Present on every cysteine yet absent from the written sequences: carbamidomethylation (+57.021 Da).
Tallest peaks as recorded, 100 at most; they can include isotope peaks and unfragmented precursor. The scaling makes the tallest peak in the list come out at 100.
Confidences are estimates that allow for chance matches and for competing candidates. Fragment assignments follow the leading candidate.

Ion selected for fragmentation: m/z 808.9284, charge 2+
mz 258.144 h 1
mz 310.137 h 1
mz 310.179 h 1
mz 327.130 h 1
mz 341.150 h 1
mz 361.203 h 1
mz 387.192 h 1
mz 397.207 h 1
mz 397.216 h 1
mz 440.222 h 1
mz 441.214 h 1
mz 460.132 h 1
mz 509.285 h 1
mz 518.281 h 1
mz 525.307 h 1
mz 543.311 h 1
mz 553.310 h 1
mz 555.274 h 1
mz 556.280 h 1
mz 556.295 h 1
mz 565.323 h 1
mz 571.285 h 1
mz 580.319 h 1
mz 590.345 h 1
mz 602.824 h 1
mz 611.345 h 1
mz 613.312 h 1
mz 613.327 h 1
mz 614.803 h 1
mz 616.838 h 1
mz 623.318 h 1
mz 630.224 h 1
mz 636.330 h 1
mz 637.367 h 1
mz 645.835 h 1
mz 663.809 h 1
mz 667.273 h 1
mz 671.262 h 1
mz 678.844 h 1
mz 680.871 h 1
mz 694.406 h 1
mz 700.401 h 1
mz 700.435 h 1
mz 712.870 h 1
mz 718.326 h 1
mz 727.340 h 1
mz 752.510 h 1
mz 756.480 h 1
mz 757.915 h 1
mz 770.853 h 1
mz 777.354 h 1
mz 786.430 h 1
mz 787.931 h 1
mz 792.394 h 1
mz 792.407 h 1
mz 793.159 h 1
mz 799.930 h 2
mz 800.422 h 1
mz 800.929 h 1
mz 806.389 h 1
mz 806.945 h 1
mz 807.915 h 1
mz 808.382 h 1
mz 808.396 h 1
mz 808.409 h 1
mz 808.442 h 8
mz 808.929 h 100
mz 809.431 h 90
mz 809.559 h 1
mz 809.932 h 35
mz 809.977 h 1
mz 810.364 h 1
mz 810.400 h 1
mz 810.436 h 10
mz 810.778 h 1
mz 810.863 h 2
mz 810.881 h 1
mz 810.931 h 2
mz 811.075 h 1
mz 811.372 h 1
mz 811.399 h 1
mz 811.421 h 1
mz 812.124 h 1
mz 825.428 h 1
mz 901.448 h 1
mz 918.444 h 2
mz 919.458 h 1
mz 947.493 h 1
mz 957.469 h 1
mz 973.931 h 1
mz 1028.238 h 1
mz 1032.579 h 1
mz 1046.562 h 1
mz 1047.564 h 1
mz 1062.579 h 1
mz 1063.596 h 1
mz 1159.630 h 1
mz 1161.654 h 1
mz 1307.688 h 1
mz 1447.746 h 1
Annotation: 258.14 (b3) | 310.18 (y2) | 387.19 (b4) | 397.21 (y3) | 440.22 (b5-18) | 555.27 (y5) | 556.28 (y5 isotope) | 580.32 (y10(2+)) | 645.84 (b13-17(2+)) | 718.33 (y6) | 786.43 (b8) | 799.93 (prec-18(2+)) | 808.93 (prec(2+)) | 809.43 (prec(2+) isotope) | 809.93 (prec(2+) 2nd isotope) | 918.44 (y8) | 1046.56 (y9) | 1062.58 (b10) | 1159.63 (y10) | 1307.69 (b13)
Peptide matches:
- SAVEALKSLYGTSYK | 0.99
Modifications: none
Chemical formula: C73H117N17O24
Calculated mass: 1615.8457 Da
Share of listed intensity explained: 79%
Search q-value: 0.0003
Source protein: Carboxypeptidase A1 (CPA1, P00730)
Protein positions: 335-349
Observed mass: 1615.842 Da

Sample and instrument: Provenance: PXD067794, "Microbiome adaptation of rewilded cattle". The sample derives from Bos taurus. Experimental condition: material: feces; setting: rewilded free-ranging herd, forest and coastal foraging; extract: microbial cell protein, in-gel tryptic digest. The peptides result from digestion with trypsin. Mass spectrometer used: timsTOF Pro.